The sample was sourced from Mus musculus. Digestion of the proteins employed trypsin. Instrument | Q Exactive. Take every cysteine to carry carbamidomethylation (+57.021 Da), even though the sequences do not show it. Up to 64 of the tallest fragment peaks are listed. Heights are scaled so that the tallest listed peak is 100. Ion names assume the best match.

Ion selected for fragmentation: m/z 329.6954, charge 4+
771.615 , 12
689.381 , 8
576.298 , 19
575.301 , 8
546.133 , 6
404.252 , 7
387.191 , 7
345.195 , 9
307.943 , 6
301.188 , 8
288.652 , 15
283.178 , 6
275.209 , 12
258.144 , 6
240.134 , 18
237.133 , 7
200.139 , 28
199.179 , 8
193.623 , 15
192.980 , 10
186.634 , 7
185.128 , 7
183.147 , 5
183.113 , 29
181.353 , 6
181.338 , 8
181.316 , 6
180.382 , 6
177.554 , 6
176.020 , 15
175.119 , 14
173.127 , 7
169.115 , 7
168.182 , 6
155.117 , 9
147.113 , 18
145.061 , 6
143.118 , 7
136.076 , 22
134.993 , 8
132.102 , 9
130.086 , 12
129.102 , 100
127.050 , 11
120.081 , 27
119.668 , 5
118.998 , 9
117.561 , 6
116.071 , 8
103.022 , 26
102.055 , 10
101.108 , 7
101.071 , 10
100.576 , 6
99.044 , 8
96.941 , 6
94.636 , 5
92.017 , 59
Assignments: [(147.113, "y1 +K"), (275.209, "y2 +K"), (404.252, "y3 +E"), (576.298, "y5 +GD"), (288.652, "y5++"), (689.381, "y6 +L"), (345.195, "y6++"), (200.139, "b2 +KA"), (301.188, "b3 +T"), (129.102, "y1-H2O"), (130.086, "y1-NH3"), (193.623, "y3-H2O++"), (183.113, "b2-NH3"), (283.178, "b3-H2O"), (101.108, "a1"), (102.055, "immonium E")]
Potential peptides: {"KATVNLLGDEKK": "confident"}
Theoretical neutral mass: 1314.7507 Da; Precursor mass error: +1.3 ppm; Explained intensity: 41%; Protein: Receptor expression-enhancing protein (Reep5, G3X8R0); Position in protein: 176-187; Protein's organism: Mus musculus; Stretches of unproven order: K1-A2, V4-L6, G8-D9